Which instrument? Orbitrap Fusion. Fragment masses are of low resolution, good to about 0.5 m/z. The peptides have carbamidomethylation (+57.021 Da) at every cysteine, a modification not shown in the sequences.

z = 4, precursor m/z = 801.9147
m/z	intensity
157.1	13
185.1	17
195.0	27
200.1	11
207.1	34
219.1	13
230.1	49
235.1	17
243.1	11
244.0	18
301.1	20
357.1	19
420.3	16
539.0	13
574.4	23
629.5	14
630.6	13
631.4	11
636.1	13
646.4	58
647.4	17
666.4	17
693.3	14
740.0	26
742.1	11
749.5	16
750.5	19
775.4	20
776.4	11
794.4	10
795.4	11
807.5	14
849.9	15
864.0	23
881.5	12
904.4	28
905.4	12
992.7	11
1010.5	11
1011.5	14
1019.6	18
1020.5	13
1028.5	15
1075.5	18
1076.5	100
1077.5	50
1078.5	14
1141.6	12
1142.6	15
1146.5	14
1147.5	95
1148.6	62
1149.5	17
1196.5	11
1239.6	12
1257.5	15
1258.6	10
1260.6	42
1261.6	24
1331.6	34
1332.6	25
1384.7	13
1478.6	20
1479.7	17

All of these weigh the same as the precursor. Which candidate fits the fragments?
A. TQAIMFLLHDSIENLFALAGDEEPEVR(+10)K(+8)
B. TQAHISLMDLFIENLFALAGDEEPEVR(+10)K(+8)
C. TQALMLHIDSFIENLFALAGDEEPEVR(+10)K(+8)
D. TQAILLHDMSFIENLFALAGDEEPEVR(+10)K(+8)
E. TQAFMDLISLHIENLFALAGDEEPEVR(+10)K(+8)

Best fit: C
The b and y ions that match come to 24 for A, 24 for B, 26 for C, 23 for D and 24 for E.

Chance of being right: 99%
Annotation:
| m/z | ion |
|---|---|
| 230.1 | b2 |
| 301.1 | b3 |
| 420.3 | y3 |
| 539.0 | y9²⁺ |
| 574.4 | y10²⁺ |
| 629.5 | b11²⁺ |
| 646.4 | y5 |
| 647.4 | y5 M+1 |
| 666.4 | y12²⁺ |
| 740.0 | y13²⁺ |
| 750.5 | b13²⁺ |
| 775.4 | y6 |
| 776.4 | y6 M+1 |
| 795.4 | b7 |
| 807.5 | b14²⁺ |
| 849.9 | y22³⁺ |
| 864.0 | b15²⁺ |
| 904.4 | y7 |
| 905.4 | y7 M+1 |
| 992.7 | y26³⁺ |
| 1019.6 | y8 |
| 1020.5 | y8 M+1 |
| 1076.5 | y9 |
| 1077.5 | y9 M+1 |
| 1147.5 | y10 |
| 1148.6 | y10 M+1 |
| 1239.6 | b11-H2O |
| 1257.5 | b11 |
| 1258.6 | b11 M+1 |
| 1260.6 | y11 |
| 1261.6 | y11 M+1 |
| 1331.6 | y12 |
| 1332.6 | y12 M+1 |
| 1384.7 | b25-NH3²⁺ or b25-H2O²⁺ |
| 1478.6 | y13 |
| 1479.7 | y13 M+1 |